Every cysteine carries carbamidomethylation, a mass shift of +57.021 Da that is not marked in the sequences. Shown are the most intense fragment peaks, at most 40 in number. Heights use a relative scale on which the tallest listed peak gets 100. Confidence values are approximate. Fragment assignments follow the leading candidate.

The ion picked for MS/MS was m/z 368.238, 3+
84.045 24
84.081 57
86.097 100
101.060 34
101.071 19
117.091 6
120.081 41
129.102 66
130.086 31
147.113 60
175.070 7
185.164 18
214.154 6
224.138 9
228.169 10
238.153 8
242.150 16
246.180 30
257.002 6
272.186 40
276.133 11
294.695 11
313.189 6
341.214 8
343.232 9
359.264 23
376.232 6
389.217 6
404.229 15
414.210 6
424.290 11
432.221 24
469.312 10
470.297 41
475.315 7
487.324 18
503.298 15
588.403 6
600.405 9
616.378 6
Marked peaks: 84.05 is Imm-Q-NH3 | 84.08 is Imm-K-NH3 | 86.10 is Imm-L/I | 101.07 is Imm-Q | 120.08 is Imm-F | 129.10 is y1-H2O+ | 130.09 is y1-NH3+ | 147.11 is y1+ | 214.15 is LQ-CO internal | 228.17 is b2+ | 242.15 is LQ internal | 246.18 is y2+ | 276.13 is AGF internal | 341.21 is QLV internal | 359.26 is y3+ | 389.22 is FLQ internal | 404.23 is KAGF internal | 469.31 is y4-H2O+ | 470.30 is y4-NH3+ | 487.32 is y4+ | 503.30 is b5+ | 600.41 is y5+ | 616.38 is b6+
Sequences that fit:
1. VKAGFLQLVK (very strong, 99%)
PTMs: none
Calculated monoisotopic mass: 1101.6910 Da
Bonds covered: 6 of 9
From protein: Purine nucleoside phosphorylase (BATR1942_10025, A0ABN3ZAJ5)
Organism: Bacillus atrophaeus
Observed mass: 1101.692 Da
Residues whose order the peaks leave open: V1-K2, A3-F5

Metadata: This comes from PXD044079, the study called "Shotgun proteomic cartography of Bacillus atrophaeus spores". Sample: Bacillus atrophaeus ATCC 9372. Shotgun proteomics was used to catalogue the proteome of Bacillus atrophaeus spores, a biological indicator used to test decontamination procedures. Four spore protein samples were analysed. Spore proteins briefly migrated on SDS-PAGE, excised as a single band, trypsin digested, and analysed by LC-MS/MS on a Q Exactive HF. Conditions of this sample: strain: ATCC 9372; material: spores; extract: SDS-PAGE single band, trypsin digest. Digestion was done with trypsin. Data were collected on Q Exactive HF.